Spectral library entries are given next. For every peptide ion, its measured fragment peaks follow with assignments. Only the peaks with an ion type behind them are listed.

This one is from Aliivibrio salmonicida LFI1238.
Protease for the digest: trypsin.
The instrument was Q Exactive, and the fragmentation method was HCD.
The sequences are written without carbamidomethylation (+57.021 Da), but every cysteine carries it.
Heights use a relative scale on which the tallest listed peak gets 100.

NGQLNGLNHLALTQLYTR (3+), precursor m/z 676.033
144.077 <13> [a(2)]
155.045 <7> [b(2)-NH3]
172.071 <39> [b(2)]
175.119 <25> [y(1)]
186.087 <14> [internal-GQ]
197.128 <16> [internal-LT-H2O]
212.103 <7> [internal-TQ-H2O]
215.139 <10> [internal-LT]
228.134 <8> [internal-LN]
230.113 <8> [internal-TQ]
251.150 <9> [internal-HL]
252.109 <12> [internal-NH]
276.167 <8> [y(2)]
282.120 <9> [b(3)-H2O]
283.103 <49> [b(3)-NH3]
285.155 <17> [internal-LNG]
300.130 <52> [b(3)]
365.193 <11> [internal-LNH]
439.229 <25> [y(3)]
552.314 <26> [y(4)]
608.346 <15> [y(10)^2]
680.372 <23> [y(5)]
750.420 <13> [y(13)^2]
781.419 <49> [y(6)]
798.928 <12> [y(14)-NH3^2]
799.429 <14> [y(14)-NH3^2 M+1]
807.440 <25> [y(14)^2]
855.469 <10> [y(15)-NH3^2]
863.983 <23> [y(15)^2]
894.504 <43> [y(7)]
948.515 <8> [y(8)-NH3]
965.540 <100> [y(8)]
1078.624 <49> [y(9)]
1215.685 <20> [y(10)]
1329.729 <13> [y(11)]
ID confidence: 0.99

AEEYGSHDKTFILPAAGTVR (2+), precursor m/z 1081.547
169.097 <3> [internal-PA]
173.092 <7> [a(2)]
175.119 <20> [y(1)]
201.087 <16> [b(2)]
225.098 <6> [internal-SH]
240.134 <4> [internal-PAA]
253.093 <14> [internal-HD]
274.187 <4> [y(2)]
282.120 <3> [internal-GSH]
330.129 <11> [b(3)]
340.125 <6> [internal-SHD]
381.187 <6> [internal-HDK]
397.146 <9> [internal-GSHD]
432.256 <10> [y(4)]
503.293 <9> [y(5)]
574.330 <5> [y(6)]
637.245 <3> [b(6)]
654.356 <7> [y(7)-NH3]
671.382 <100> [y(7)]
746.308 <9> [a(7)]
756.293 <7> [b(7)-H2O]
763.427 <10> [y(14)^2]
774.304 <11> [b(7)]
784.466 <48> [y(8)]
806.945 <4> [y(15)^2]
807.444 <5> [y(15)^2 M+1]
835.453 <8> [y(16)^2]
889.331 <29> [b(8)]
897.551 <25> [y(9)]
916.985 <15> [y(17)^2]
981.506 <8> [y(18)^2]
982.008 <11> [y(18)^2 M+1]
1017.427 <14> [b(9)]
1044.619 <35> [y(10)]
1072.542 <15> [parent-H2O^2]
1073.043 <23> [parent-NH3^2]
1118.475 <4> [b(10)]
1127.656 <4> [y(11)-H2O]
1145.667 <48> [y(11)]
1247.527 <4> [b(11)-H2O]
1265.542 <8> [b(11)]
1273.762 <41> [y(12)]
1350.626 <3> [a(12)]
1371.772 <3> [y(13)-NH3]
1378.626 <17> [b(12)]
1388.789 <34> [y(13)]
1473.697 <4> [b(13)-H2O]
1491.710 <23> [b(13)]
1525.850 <9> [y(14)]
1612.885 <3> [y(15)]
1669.901 <8> [y(16)]
ID confidence: 0.99

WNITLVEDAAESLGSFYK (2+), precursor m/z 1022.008
147.113 <6> [y(1)]
159.092 <58> [immonium W]
187.144 <7> [internal-IT-CO]
197.129 <7> [internal-IT-H2O]
200.139 <8> [internal-NI-CO]
201.123 <4> [internal-SL]
215.139 <14> [internal-IT]
228.134 <10> [internal-NI]
229.118 <4> [internal-VE]
284.103 <64> [b(2)-NH3]
301.130 <100> [b(2)]
310.176 <15> [y(2)]
311.171 <14> [internal-NIT-H2O]
314.207 <5> [internal-TLV]
329.182 <7> [internal-NIT]
397.187 <6> [b(3)-NH3]
414.213 <18> [b(3)]
457.246 <9> [y(3)]
497.251 <17> [b(4)-H2O]
498.236 <6> [b(4)-NH3]
515.262 <11> [b(4)]
544.277 <12> [y(4)]
601.298 <23> [y(5)]
610.335 <6> [b(5)-H2O]
611.317 <5> [b(5)-NH3]
628.345 <7> [b(5)]
710.393 <3> [b(6)-NH3]
714.382 <11> [y(6)]
727.414 <4> [b(6)]
801.415 <22> [y(7)]
930.456 <10> [y(8)]
1001.493 <14> [y(9)]
1072.531 <17> [y(10)]
1187.557 <18> [y(11)]
1298.591 <8> [y(12)-H2O]
1316.602 <32> [y(12)]
1415.669 <30> [y(13)]
1528.756 <16> [y(14)]
1629.804 <16> [y(15)]
1742.892 <5> [y(16)]
ID confidence: 0.99